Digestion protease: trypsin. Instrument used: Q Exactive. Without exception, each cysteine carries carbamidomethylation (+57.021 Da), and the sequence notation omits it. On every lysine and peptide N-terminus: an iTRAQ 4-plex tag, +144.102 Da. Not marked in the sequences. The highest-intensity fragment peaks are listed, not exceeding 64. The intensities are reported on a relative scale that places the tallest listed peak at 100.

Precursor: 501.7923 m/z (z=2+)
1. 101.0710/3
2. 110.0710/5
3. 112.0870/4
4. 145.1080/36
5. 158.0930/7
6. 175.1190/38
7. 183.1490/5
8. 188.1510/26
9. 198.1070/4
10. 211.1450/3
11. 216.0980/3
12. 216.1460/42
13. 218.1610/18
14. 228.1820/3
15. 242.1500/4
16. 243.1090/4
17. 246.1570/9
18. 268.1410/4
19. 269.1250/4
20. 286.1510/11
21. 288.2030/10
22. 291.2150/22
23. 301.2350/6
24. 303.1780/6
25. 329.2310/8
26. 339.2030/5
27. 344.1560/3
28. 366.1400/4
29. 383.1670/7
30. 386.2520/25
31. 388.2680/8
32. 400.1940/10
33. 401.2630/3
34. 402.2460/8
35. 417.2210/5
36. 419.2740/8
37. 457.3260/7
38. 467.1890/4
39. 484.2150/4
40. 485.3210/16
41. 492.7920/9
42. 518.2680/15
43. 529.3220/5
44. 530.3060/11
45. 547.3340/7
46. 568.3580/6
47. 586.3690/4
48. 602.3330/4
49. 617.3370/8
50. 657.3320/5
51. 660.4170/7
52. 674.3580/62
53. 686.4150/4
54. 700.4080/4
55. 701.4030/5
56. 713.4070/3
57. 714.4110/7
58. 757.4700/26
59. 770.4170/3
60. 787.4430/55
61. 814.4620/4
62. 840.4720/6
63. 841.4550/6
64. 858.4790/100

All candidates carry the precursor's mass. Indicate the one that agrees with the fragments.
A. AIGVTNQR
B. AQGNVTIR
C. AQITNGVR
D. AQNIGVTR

Answer A: AIGVTNQR. Totals of matched b and y ions: 13 for A, 4 for B, 3 for C and 3 for D.

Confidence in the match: 99%
Ions assigned:
Imm-Q	101.0710
Imm-R-NH3	112.0870
intact tag	145.1080
y1-NH3	158.0930
y1	175.1190
a1	188.1510
int(TN)	216.0980
b1	216.1460
int(NQ)	243.1090
y2-NH3	286.1510
a2	301.2350
y2	303.1780
b2	329.2310
int(TNQ)	344.1560
b3	386.2520
y3-NH3	400.1940
y3	417.2210
a4	457.3260
b4	485.3210
parent-H2O++	492.7920
y4	518.2680
b5-H2O	568.3580
b5	586.3690
y5	617.3370
y6-NH3	657.3320
y6	674.3580
b6	700.4080
y7-NH3	770.4170
y7	787.4430